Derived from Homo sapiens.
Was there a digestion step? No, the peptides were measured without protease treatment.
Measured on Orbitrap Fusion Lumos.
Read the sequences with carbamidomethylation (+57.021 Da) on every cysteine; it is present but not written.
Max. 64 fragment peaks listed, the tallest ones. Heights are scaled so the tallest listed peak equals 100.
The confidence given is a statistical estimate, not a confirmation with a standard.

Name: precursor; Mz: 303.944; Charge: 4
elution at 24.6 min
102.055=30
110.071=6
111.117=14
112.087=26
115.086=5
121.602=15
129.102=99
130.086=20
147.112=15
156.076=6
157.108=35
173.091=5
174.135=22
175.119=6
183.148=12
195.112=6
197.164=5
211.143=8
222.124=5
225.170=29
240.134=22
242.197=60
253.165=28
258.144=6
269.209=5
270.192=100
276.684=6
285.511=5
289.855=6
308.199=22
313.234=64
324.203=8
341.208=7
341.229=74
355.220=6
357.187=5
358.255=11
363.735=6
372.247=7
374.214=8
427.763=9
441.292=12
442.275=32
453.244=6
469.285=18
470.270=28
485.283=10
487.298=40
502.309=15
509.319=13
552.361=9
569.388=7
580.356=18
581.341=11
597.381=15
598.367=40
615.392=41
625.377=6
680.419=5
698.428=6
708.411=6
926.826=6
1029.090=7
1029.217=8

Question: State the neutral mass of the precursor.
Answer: The m/z less the proton mass (1.00728), all multiplied by 4, is 1211.747 Da.

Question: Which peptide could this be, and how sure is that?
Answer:
1) RLAEKLRAQK [0.99]

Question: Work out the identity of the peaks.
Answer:
270.192  b2
129.102  y1-H2O
341.229  b3
313.234  a3
242.197  a2
615.392  y5
598.367  b5
442.275  a4
102.055  immonium E
470.270  b4
253.165  b2-NH3
112.087  immonium R-NH3
308.199  y5^2+
130.086  y1-NH3
469.285  internal LRAQ
580.356  b5-H2O
502.309  y4
147.112  y1
581.341  b5-NH3
485.283  y4-NH3
427.763  y7-H2O^2+
324.203  b3-NH3
372.247  y6^2+
363.735  y6-NH3^2+
258.144  y2-NH3
289.855  b7^3+
453.244  b4-NH3

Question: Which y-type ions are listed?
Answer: y1, y4, y5 and y6.

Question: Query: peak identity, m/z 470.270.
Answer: The peak at m/z 470.270 is assigned to b4, which represents the first 4 residues (RLAE), charge 1+.

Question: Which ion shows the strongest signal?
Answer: The m/z 270.192 peak is b2, meaning the first 2 residues (RL), charge 1+.